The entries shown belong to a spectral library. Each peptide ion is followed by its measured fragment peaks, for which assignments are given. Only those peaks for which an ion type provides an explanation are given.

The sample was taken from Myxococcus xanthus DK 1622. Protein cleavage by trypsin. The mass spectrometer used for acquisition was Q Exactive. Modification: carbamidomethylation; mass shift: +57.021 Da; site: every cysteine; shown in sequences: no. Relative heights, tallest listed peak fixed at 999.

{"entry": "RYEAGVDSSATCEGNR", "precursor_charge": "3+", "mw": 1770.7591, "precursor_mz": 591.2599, "peaks": [[136.076,321,"immonium Y"],[175.119,417,"y1"],[215.103,99,"internal-VD"],[346.183,380,"y3"],[395.167,103,"y7-H2O^2+"],[475.225,430,"y4"],[520.252,108,"b4"],[577.271,999,"b5"],[635.255,694,"y5"],[676.343,544,"b6"],[736.302,927,"y6"],[789.332,116,"y7-H2O"],[791.368,697,"b7"],[807.338,492,"y7"],[878.402,126,"b8"],[947.422,352,"b9-H2O"],[948.411,107,"b9-NH3"]]}
Match confidence: near certain

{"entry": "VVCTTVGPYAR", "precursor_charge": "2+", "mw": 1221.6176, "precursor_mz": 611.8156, "peaks": [[133.043,564,"immonium C(cam)"],[136.076,238,"immonium Y"],[171.149,987,"a2"],[175.120,307,"y1"],[199.144,374,"b2"],[359.175,92,"b3"],[506.268,291,"y4"],[563.294,999,"y5"],[602.809,269,"p-H2O^2+"],[603.298,187,"p-NH3^2+"],[662.366,395,"y6"],[763.412,448,"y7"],[864.455,577,"y8"],[1024.487,758,"y9"]]}
Match confidence: near certain